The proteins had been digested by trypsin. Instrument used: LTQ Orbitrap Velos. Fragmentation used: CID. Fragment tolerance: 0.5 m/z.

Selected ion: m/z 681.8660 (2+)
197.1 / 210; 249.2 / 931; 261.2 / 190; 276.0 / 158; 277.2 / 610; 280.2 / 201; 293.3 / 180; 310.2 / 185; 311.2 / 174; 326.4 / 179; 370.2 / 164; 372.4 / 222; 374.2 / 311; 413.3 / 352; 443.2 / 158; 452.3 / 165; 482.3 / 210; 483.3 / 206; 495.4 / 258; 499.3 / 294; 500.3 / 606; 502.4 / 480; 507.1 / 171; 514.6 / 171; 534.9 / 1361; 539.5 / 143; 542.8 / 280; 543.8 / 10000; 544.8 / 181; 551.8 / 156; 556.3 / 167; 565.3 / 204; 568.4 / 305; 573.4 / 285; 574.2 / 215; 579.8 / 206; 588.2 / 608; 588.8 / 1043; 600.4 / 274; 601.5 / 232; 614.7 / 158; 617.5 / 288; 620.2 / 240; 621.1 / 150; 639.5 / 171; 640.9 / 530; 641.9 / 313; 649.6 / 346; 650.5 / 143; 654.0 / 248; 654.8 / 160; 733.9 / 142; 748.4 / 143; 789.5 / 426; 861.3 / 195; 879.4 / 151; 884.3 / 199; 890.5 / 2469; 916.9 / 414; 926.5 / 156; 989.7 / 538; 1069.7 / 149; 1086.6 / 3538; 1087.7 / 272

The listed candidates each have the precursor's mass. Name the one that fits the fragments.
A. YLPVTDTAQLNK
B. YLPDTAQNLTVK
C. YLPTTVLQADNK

A
Count of matched b and y ions: 14 for A, 9 for B and 9 for C.

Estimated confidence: secure
Fragment assignments: [(249.2, "a2"), (261.2, "y2"), (277.2, "b2"), (495.4, "y9++"), (502.4, "y4"), (534.9, "y10-H2O++"), (543.8, "y10++"), (573.4, "y5"), (600.4, "y11++"), (789.5, "y7"), (890.5, "y8"), (1086.6, "y10"), (1087.7, "y10 M+1")]